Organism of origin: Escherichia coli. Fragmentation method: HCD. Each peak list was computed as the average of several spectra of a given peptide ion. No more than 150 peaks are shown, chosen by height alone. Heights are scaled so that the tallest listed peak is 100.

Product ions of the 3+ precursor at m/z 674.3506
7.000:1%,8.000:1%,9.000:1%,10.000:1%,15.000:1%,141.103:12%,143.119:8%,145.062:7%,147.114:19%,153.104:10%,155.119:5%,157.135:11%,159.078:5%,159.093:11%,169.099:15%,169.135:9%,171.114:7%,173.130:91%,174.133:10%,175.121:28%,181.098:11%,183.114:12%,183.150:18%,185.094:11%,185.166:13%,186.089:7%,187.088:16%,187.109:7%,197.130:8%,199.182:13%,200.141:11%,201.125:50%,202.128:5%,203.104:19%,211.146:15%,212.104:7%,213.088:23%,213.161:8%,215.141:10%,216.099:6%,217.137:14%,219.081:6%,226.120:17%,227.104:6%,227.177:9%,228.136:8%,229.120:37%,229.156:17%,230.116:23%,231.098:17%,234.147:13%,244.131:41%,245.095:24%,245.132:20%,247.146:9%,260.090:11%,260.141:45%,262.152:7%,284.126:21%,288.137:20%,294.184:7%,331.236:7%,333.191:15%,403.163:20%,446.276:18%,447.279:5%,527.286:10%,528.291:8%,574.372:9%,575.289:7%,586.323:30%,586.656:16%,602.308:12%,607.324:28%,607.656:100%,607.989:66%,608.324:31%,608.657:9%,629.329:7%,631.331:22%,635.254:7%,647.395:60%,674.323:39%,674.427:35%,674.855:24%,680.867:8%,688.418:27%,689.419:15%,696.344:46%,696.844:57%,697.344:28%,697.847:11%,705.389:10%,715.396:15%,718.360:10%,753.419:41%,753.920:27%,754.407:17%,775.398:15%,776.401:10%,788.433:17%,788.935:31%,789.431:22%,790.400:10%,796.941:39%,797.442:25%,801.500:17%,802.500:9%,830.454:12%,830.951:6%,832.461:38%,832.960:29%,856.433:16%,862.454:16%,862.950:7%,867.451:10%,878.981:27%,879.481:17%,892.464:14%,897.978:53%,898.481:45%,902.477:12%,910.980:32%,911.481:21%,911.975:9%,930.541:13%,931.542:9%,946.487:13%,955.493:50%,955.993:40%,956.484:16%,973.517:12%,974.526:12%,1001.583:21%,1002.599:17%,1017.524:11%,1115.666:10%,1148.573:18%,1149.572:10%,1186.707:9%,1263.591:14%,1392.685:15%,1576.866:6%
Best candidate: TVPM[Oxidation]FN[Deamidated]EALAELNKIASR
Estimated confidence: almost certain, 99%
Share of listed intensity explained: 31%; Source protein: Small ribosomal subunit protein uS2 (rpsB, P0A7V0); Location: 46-63; Taxon: Escherichia coli
Fragment ions: {"173.130": "a2", "174.133": "a2 isotope", "175.121": "y1", "183.114": "b2-H2O", "201.125": "b2", "202.128": "b2 isotope", "262.152": "y2", "333.191": "y3", "446.276": "y4", "447.279": "y4 isotope", "528.291": "b5-CH4SO", "574.372": "y5", "607.656": "y16^3+", "607.989": "y16^3+ isotope", "608.324": "y16^3+ 2nd isotope", "608.657": "y16^3+ 3rd isotope", "688.418": "y6", "689.419": "y6 isotope", "715.396": "y13^2+", "788.935": "y14^2+", "789.431": "y14^2+ isotope", "801.500": "y7", "802.500": "y7 isotope", "830.454": "y15-CH4SO^2+", "830.951": "y15-CH4SO^2+ isotope", "862.454": "y15^2+", "862.950": "y15^2+ isotope", "878.981": "y16-CH4SO^2+", "879.481": "y16-CH4SO^2+ isotope", "910.980": "y16^2+", "911.481": "y16^2+ isotope", "911.975": "y16^2+ 2nd isotope", "930.541": "y8", "931.542": "y8 isotope", "956.484": "b9-CH4SO", "1001.583": "y9", "1002.599": "y9 isotope", "1576.866": "y14"}